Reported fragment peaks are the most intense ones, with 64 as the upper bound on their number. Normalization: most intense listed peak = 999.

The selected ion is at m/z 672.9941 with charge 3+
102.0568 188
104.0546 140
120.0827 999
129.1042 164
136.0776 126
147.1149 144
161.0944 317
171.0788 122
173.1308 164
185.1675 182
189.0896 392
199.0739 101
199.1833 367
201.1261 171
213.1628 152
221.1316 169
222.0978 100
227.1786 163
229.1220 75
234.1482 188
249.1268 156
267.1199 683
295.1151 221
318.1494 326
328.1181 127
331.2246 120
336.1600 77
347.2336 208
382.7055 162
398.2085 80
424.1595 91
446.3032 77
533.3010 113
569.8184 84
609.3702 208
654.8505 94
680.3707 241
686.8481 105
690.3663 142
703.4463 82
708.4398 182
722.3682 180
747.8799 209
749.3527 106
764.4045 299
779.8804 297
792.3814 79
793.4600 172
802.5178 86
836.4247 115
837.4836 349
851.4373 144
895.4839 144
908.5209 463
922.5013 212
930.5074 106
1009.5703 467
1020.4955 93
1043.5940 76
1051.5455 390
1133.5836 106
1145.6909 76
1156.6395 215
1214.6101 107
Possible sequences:
  ESELDAAM(+15.99)TEAFLFDRR (strong)
Modified residues: oxidation on M8
Theoretical neutral mass: 2015.9259 Da
Precursor mass error: +17.1 ppm
Taxon: Brochothrix thermosphacta
Annotation: 331.22 (y2) | 686.85 (y11++) | 722.37 (y12++) | 779.88 (y13++) | 836.42 (y14++) | 654.85 (y11-CH4SO++) | 690.37 (y12-CH4SO++) | 747.88 (y13-CH4SO++) | 199.07 (b2-H2O) | 328.12 (b3-H2O) | 102.06 (a1) | 189.09 (a2) | 104.05 (imm(M)) | 120.08 (imm(F))
Probably co-isolated: MYEEIFSGLEK, charge 2, m/z 673.33; its peaks: 147.11 (y1) | 295.12 (b2) | 424.16 (b3) | 533.30 (y5) | 680.37 (y6) | 793.46 (y7) | 922.50 (y8) | 1051.55 (y9) | 1214.61 (y10)

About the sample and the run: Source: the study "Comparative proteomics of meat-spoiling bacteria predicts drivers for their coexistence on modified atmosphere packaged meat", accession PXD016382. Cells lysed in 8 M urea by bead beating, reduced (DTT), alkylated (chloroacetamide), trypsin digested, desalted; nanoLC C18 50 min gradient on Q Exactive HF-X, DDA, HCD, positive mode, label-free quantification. Sample conditions: material: bacterial cells; medium: meat simulation medium; time: exponential growth phase. Digested with trypsin. Instrument and fragmentation method: Q Exactive HF-X, HCD.